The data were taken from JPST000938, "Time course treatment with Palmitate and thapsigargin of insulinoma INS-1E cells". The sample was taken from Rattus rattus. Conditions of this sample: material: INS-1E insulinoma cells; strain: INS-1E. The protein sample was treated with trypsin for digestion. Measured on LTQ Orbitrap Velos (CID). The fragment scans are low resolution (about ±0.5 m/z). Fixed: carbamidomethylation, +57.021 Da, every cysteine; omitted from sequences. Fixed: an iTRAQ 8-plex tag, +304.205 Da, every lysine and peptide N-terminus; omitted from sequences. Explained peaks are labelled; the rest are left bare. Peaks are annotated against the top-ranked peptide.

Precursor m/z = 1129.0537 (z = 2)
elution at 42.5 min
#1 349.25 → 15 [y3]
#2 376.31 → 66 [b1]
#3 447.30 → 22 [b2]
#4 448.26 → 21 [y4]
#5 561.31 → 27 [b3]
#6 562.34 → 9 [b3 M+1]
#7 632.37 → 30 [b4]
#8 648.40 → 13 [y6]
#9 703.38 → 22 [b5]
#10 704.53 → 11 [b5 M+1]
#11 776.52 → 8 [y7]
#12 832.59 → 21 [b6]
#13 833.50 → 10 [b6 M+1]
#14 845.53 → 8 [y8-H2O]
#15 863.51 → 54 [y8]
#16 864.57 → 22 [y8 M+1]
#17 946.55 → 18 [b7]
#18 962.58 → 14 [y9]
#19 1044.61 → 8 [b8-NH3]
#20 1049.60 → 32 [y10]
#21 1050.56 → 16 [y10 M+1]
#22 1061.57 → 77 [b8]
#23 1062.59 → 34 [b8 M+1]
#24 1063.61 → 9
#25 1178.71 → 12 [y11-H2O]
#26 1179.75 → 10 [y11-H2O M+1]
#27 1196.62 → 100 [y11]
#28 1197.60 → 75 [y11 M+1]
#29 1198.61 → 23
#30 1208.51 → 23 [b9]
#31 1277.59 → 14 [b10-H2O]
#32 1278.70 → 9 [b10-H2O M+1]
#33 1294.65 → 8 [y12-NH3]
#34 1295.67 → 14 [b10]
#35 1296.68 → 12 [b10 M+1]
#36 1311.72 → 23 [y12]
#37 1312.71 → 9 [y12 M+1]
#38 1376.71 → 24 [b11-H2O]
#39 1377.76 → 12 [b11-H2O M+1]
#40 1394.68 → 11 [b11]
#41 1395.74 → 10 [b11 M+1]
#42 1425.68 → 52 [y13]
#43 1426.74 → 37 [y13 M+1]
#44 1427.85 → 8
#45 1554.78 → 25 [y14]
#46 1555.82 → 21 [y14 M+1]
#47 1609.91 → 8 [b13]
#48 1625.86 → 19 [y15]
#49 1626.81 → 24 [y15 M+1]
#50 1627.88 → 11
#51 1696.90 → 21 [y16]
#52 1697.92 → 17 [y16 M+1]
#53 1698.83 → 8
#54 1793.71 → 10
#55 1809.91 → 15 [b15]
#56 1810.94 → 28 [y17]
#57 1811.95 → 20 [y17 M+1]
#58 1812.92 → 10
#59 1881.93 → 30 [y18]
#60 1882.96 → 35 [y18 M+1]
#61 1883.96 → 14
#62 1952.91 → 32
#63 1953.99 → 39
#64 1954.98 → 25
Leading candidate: AANAAENDFSVSQAEVSSR
Confidence: almost certain, 99%
Modified residues: only the fixed ones
Molecular formula: C86[13C]7H149N28[15N]O36
Calculated monoisotopic mass: 2256.0925 Da
Mass error: +0.1 ppm
Explained intensity: 87%
Bond coverage: 15 of 18
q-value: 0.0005
Observed mass: 2256.093 Da